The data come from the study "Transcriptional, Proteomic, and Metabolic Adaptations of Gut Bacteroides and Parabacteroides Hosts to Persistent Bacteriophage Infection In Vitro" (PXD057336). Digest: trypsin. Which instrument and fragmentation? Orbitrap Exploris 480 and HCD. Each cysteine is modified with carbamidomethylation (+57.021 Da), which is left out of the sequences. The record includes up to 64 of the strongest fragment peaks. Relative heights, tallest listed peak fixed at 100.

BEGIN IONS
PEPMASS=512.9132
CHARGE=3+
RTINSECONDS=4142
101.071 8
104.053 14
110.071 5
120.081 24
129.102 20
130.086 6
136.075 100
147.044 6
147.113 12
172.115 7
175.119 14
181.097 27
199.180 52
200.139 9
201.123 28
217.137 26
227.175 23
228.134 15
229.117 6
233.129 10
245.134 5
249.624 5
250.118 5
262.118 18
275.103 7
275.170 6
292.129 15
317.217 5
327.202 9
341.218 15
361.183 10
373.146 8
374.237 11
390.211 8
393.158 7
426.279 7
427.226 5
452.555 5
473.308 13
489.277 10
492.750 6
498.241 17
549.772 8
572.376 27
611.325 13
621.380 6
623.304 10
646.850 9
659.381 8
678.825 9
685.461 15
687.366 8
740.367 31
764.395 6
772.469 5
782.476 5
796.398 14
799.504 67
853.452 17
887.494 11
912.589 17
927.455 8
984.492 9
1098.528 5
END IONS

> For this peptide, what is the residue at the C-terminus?
R = arginine.

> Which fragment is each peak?
101.071	imm. Q
104.053	imm. M
110.071	imm. H
120.081	imm. F
136.075	imm. Y
175.119	y1+
181.097	y3++
249.624	y4++
275.103	b2-NH3+
292.129	b2+
361.183	y3+
393.158	internal FNM
427.226	y7++
492.750	y8++
498.241	y4+
549.772	y9++
611.325	y5+
623.304	y10++
678.825	y11-NH3++
740.367	y6+
853.452	y7+
984.492	y8+
1098.528	y9+

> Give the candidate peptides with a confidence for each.
YQFNMIELHADR, 0.99
Probable co-eluting peptide: ILNIVVVQK [z=2] - y1+ 147.113, b2+ 227.175, y2+ 275.170, b3+ 341.218, y3+ 374.237, y4+ 473.308, y5+ 572.376, y6+ 685.461, y7+ 799.504, y8+ 912.589